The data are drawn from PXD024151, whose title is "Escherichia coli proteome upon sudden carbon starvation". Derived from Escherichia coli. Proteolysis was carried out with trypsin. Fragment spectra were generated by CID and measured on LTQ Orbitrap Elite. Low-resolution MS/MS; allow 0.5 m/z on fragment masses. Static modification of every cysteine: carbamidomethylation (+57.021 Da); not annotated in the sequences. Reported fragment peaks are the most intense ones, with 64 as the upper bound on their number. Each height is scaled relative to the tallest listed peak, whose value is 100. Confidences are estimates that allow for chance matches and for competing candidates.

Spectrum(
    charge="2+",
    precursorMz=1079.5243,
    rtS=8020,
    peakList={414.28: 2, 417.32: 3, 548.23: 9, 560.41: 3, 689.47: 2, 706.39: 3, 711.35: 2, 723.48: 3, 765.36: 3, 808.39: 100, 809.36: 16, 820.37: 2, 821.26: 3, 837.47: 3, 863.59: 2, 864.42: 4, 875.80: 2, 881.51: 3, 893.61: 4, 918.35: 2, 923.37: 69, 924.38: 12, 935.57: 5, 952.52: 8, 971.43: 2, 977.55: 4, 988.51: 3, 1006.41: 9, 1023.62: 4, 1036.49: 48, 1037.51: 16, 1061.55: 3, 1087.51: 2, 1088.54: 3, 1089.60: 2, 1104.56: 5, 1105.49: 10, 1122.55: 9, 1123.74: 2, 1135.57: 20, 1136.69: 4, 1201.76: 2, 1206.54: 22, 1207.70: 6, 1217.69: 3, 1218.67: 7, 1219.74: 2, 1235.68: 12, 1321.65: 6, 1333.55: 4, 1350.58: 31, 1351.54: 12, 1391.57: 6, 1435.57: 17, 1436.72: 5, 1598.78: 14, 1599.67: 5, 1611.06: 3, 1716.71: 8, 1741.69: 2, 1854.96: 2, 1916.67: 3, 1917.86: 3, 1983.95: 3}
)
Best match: LQGNFYNDAVIDPYMLER
Probability correct: 0.99
Modifications: none
Molecular formula: C97H144N24O30S
Precursor error: +6.5 ppm
Share of listed intensity explained: 82%
Bonds covered: 13 of 17
Source protein: Ferrichrome outer membrane transporter/phage receptor (fhuA, P06971)
Protein positions: 144-161
Organism: Escherichia coli
Precursor neutral mass: 2157.034 Da
Order not shown by the fragments: L1-F5
Peaks accounted for: y3 (417.32), y4 (548.23), b5 (560.41), b6-NH3 (706.39), y5 (711.35), b6 (723.48), y6 (808.39), b7-NH3 (820.37), b7 (837.47), y14-H2O^2 (864.42), y7 (923.37), b8 (952.52), b9-NH3 (1006.41), y8 (1036.49), y8 M+1 (1037.51), b10-H2O (1104.56), b10-NH3 (1105.49), b10 (1122.55), b10 M+1 (1123.74), y9 (1135.57), y9 M+1 (1136.69), y10 (1206.54), y10 M+1 (1207.70), b11-H2O (1217.69), b11-NH3 (1218.67), b11-NH3 M+1 (1219.74), b11 (1235.68), y11 (1321.65), b12-NH3 (1333.55), b12 (1350.58), b12 M+1 (1351.54), y12 (1435.57), y12 M+1 (1436.72), y13 (1598.78), y13 M+1 (1599.67), b15 (1741.69), b16 (1854.96), b17 (1983.95)